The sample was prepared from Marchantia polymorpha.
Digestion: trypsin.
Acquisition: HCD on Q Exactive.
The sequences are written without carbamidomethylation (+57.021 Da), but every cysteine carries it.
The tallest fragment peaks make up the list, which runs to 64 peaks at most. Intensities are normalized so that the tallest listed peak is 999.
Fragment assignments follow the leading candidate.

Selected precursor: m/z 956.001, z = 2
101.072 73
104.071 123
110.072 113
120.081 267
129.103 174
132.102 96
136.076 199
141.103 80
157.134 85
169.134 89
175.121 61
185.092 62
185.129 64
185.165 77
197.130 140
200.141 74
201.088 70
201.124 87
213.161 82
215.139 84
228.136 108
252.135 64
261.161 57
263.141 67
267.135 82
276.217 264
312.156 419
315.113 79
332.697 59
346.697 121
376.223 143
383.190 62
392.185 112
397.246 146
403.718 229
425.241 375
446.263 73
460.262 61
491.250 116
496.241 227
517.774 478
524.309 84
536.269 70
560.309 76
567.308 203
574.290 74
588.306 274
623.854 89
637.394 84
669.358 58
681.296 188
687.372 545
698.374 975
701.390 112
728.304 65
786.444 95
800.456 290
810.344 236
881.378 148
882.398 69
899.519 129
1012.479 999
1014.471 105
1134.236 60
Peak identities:
132.102  y1
698.374  y7
1012.479  y10
213.161  b2
524.309  b5
637.394  b6
800.456  b7
899.519  b8
185.129  y2-H2O
185.165  a2
312.156  int. PVD
315.113  int. PGC
376.223  int. IYV
392.185  int. DIY
425.241  int. PVDI
491.250  int. VDIY
496.241  int. PPTAE
588.306  int. PVDIY
687.372  int. PVDIYV
136.076  imm. Y
Candidate: IVPVDIYVPGCPPTAEAL
Confidence: 90%
Mods: only the fixed ones | Matched intensity: 51% | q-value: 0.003 | Protein: NADH:ubiquinone oxidoreductase-like 20kDa subunit domain-containing protein (MARPO_0042s0039, A0A2R6X1M2) | Position in protein: 151-168 | Organism: Marchantia polymorpha | Measured neutral mass: 1909.987 Da | Residues the ladder does not order: I1-V2, P3-D5, P9-C11, P12-A17